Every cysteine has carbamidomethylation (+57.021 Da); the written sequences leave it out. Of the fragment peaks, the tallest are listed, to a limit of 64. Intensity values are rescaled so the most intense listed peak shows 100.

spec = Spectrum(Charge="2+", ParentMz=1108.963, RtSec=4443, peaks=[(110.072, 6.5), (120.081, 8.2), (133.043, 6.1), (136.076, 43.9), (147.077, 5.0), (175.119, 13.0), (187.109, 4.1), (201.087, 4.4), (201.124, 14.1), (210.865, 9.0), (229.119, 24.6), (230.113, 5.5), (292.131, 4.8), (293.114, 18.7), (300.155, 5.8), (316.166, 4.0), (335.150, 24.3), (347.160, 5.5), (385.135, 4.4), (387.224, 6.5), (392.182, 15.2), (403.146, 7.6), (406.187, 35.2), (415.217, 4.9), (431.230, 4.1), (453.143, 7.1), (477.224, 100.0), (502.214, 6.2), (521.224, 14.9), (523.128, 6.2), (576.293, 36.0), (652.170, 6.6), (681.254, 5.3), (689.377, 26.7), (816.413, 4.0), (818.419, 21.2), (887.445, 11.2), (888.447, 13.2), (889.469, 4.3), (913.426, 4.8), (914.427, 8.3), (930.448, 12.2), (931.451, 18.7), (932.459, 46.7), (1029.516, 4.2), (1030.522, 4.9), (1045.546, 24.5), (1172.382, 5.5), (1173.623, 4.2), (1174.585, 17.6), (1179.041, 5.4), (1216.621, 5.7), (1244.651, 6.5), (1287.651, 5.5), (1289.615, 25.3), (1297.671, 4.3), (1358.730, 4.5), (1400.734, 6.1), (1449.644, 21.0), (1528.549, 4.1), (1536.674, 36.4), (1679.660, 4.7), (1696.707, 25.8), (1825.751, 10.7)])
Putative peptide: DLYECSCDELNELVAACR (fairly confident)
Mods: only the fixed ones
Elemental formula: C89H141N25O35S3
Calculated monoisotopic mass: 2215.9184 Da
Intensity explained: 73%
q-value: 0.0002
Source protein: N-acetylgalactosamine kinase-like (LOC116295842, A0A6P8HWA6)
Position in protein: 395-412
Measured neutral mass: 2215.911 Da
Residues the ladder does not order: D1-L2
Peak identities: [(133.04, "imm(C(cam))"), (136.08, "imm(Y)"), (175.12, "y1"), (201.12, "a2"), (229.12, "b2"), (293.11, "int(YE)"), (335.15, "y2"), (392.18, "b3"), (406.19, "y3"), (453.14, "int(YEC)"), (477.22, "y4"), (521.22, "b4"), (523.13, "int(CSCD)"), (576.29, "y5"), (681.25, "b5"), (689.38, "y6"), (818.42, "y7"), (932.46, "y8"), (1045.55, "y9"), (1172.38, "b9"), (1174.59, "y10"), (1289.62, "y11"), (1449.64, "y12"), (1528.55, "b12"), (1536.67, "y13"), (1696.71, "y14"), (1825.75, "y15")]

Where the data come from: Sampled organism(s): Actinia fragacea. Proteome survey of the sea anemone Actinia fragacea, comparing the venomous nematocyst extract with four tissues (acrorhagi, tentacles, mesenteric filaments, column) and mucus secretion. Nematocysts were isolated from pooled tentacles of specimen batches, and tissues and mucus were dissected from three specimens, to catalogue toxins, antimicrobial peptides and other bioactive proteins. Sample details: extract: SDT buffer protein extract, trypsin digest. The digestion used trypsin. The instrument was Q Exactive HF, and the fragmentation method was HCD.